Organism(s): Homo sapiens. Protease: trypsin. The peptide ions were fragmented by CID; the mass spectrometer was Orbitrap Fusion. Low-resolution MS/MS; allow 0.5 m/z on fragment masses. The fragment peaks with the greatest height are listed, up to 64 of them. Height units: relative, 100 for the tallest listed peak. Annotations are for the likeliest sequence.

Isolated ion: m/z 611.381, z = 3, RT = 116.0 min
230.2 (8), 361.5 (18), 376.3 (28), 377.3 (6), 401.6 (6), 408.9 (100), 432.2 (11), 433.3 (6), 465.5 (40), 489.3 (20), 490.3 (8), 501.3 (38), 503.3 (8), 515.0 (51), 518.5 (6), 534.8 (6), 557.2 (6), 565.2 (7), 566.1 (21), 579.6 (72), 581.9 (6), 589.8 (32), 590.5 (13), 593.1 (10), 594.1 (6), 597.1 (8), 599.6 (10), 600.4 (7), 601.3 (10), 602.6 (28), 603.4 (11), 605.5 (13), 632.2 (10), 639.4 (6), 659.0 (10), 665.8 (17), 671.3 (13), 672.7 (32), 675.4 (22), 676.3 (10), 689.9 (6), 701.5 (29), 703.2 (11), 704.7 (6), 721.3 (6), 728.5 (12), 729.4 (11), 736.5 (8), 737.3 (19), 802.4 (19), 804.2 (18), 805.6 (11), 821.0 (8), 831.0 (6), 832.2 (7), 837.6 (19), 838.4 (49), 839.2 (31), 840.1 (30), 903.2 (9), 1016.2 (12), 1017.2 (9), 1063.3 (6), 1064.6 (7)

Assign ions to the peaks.
  376.3 y1
  489.3 y2
  675.4 y3
  701.5 b2
  408.9 b3²⁺
  465.5 b4²⁺
  515.0 b5²⁺
  579.6 b6²⁺
  672.7 b7²⁺
  557.2 y7-H2O²⁺
  605.5 precursor-H2O³⁺
  377.3 y1 iso1
  490.3 y2 iso1
  676.3 y3 iso1

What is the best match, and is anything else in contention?
- [TMT6plex]-NK[TMT6plex]DLVEWLK[TMT6plex], probability 99%

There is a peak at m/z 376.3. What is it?
It is y1 at m/z 376.3: the last residue (K), charge 1+.

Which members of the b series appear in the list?
b2, b3, b4, b5, b6 and b7.

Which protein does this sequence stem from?
Chromodomain-helicase-DNA-binding protein 7 (CHD7, Q9P2D1), residues 2588 to 2596.